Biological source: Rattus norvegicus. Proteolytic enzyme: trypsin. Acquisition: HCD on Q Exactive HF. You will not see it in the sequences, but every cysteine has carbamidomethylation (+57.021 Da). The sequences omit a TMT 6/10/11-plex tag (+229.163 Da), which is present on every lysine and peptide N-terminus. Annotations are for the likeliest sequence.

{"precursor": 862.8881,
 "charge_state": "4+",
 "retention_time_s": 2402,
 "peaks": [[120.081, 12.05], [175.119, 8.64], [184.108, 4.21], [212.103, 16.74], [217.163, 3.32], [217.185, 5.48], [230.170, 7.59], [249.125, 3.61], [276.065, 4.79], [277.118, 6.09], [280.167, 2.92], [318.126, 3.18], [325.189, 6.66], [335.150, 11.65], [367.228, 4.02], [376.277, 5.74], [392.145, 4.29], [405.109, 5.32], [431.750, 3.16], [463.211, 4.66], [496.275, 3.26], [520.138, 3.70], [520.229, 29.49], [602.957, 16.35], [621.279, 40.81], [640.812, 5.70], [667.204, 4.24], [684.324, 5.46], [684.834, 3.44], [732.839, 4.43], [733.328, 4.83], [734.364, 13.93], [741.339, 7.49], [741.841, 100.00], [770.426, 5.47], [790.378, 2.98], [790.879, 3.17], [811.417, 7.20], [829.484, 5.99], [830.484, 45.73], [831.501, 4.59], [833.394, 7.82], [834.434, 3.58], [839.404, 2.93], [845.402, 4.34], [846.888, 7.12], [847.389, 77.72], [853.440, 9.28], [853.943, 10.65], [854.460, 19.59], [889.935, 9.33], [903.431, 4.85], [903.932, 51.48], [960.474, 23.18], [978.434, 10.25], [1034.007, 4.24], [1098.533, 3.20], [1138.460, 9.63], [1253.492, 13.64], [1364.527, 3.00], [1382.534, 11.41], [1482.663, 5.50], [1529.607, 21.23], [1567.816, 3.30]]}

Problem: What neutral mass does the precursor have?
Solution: The neutral mass is 3447.523 Da, from (m/z − 1.00728) × 4.

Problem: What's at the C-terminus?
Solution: It is arginine (R).

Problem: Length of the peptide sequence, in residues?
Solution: The peptide is 25 residues long.

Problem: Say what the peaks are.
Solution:
| m/z | ion |
|---|---|
| 175.119 | y1+ |
| 335.150 | y2+ |
| 463.211 | y3+ |
| 520.229 | y4+ |
| 621.279 | y5+ |
| 734.364 | y6+ |
| 978.434 | y8+ |
| 1138.460 | y9+ |
| 1253.492 | y10+ |
| 1382.534 | y11+ |
| 1529.607 | y12+ |
| 431.750 | b3++ |
| 640.812 | b7++ |
| 684.324 | b8++ |
| 1482.663 | b9+ |
| 741.841 | b9++ |
| 847.389 | b11++ |
| 903.932 | b12++ |
| 960.474 | b13++ |
| 1034.007 | b14++ |
| 1098.533 | b15++ |
| 318.126 | y2-NH3+ |
| 845.402 | y7-H2O+ |
| 1364.527 | y11-H2O+ |
| 732.839 | b9-H2O++ |
| 733.328 | b9-NH3++ |
| 184.108 | int(PN-CO) |
| 212.103 | int(PN) |
| 249.125 | int(FE-CO) |
| 276.065 | int(CD) |
| 277.118 | int(FE) |
| 325.189 | int(PNL) |
| 392.145 | int(FED) |
| 405.109 | int(EDC) |
| 520.138 | int(EDCD) |
| 120.081 | immonium F |
| 230.170 | intact tag |

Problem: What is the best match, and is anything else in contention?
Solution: KCDCSGNSDPNLIFEDCDEITGQCR (99%)

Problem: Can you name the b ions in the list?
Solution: b3, b7, b8, b9, b11, b12, b13, b14 and b15.